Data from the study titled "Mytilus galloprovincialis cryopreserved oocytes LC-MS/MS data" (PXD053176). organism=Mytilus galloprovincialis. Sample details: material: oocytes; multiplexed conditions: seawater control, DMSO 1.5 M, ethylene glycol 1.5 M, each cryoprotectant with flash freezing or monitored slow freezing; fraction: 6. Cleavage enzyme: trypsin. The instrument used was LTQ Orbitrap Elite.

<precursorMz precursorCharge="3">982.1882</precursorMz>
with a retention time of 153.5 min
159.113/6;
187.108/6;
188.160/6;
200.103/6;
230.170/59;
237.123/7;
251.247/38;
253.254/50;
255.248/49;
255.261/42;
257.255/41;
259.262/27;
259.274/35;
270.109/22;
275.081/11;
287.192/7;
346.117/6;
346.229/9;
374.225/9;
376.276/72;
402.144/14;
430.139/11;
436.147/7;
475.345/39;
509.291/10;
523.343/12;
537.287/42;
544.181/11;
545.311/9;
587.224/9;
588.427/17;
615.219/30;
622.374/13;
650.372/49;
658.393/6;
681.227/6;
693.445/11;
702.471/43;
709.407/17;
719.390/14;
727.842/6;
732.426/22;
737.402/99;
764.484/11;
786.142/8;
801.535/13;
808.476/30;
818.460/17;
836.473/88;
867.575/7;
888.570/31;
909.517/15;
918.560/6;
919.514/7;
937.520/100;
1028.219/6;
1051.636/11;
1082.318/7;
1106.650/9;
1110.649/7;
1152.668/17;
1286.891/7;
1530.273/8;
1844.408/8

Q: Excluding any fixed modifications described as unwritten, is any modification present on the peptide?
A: Yes. To be listed: a TMT 6/10/11-plex tag on the N-terminus, carbamidomethylation on C11 and a TMT 6/10/11-plex tag on K23.

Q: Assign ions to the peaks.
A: y1+ +K[TMT6plex] (376.276), y2+ +V (475.345), y3+ +L (588.427), y4+ +N (702.471), y5+ +V (801.535), y6+ +S (888.570), y7+ +Y (1051.636), b1+ +[TMT6plex]-G (287.192), b2+ +S (374.225), b3+ +Y (537.287), b4+ +L (650.372), b5+ +S (737.402), b6+ +V (836.473), b7+ +T (937.520), b5-H2O+ (719.390), b6-H2O+ (818.460), b7-H2O+ (919.514), a2+ (346.229), a3+ (509.291), a4+ (622.374), a5+ (709.407), a6+ (808.476), internal SV-CO (159.113), internal SV (187.108), internal AQ (200.103), internal PGD (270.109), internal C[Carbamidomethyl]N (275.081), internal C[Carbamidomethyl]NA (346.117), internal PGDC[Carbamidomethyl] (430.139), internal PGDC[Carbamidomethyl]N (544.181), internal PGDC[Carbamidomethyl]NA (615.219), cleaved tag (230.170)

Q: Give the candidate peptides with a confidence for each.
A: [TMT6plex]-GSYLSVTPGDC[Carbamidomethyl]NAQLTYSVNLVK[TMT6plex] (prob. 99%)